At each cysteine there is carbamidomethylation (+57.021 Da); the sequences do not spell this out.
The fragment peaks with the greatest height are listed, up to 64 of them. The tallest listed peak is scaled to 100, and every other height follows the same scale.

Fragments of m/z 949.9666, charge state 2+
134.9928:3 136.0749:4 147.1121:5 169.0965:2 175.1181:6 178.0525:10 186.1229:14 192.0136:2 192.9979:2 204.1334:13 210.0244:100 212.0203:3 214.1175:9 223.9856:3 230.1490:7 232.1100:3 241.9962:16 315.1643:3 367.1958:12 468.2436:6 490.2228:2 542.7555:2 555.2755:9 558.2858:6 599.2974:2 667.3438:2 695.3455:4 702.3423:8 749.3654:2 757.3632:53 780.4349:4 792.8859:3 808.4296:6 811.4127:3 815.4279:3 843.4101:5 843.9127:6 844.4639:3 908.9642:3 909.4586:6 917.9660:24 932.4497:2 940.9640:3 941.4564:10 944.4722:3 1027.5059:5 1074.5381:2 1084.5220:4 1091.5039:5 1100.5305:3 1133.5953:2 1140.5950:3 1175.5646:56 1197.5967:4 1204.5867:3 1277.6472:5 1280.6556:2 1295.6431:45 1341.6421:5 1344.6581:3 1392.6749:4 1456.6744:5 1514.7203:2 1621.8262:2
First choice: NVTKDHIM(+15.99)EIFSTYGK [almost certain]
Mods: oxidation on M8
Theoretical neutral mass: 1897.9244 Da
Mass error: -3.0 ppm
Backbone bonds with an ion: 14 of 15
Source protein: RNA-binding protein with serine-rich domain 1 (Rnps1, Q99M28)
Position in protein: 171-186
Protein's organism: Mus musculus
Observed mass: 1897.919 Da
Peak identities:
147.11: y_1
204.13: y_2
367.20: y_3
468.24: y_4
555.28: y_5
702.34: y_6
815.43: y_7
944.47: y_8
1091.50: y_9
1204.59: y_10
1341.64: y_11
1456.67: y_12
792.89: y_13++
843.41: y_14++
214.12: b_2
315.16: b_3
558.29: b_5
695.35: b_6
808.43: b_7
542.76: b_9++
1197.60: b_10
599.30: b_10++
1344.66: b_11
1027.51: y_9-CH4SO
1140.60: y_10-CH4SO
1277.65: y_11-CH4SO
1392.67: y_12-CH4SO
1621.83: y_14-CH4SO
811.41: y_14-CH4SO++
1133.60: b_10-CH4SO
1280.66: b_11-CH4SO
1514.72: b_13-H2O
186.12: a_2
667.34: a_6
780.43: a_7
917.97: p-CH4SO++
940.96: p-H2O++
941.46: p-NH3++
136.07: imm Y
843.91: y_14++ isotope

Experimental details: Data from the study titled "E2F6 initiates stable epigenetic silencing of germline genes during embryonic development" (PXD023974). Species sampled: Mus musculus. Sample conditions: strain: E14TG2a embryonic stem cells; material: nuclear extract; genotype: 3xHA-E2F6 expressing; treatment: anti-HA immunoprecipitation. The measurements were made on Q Exactive Plus.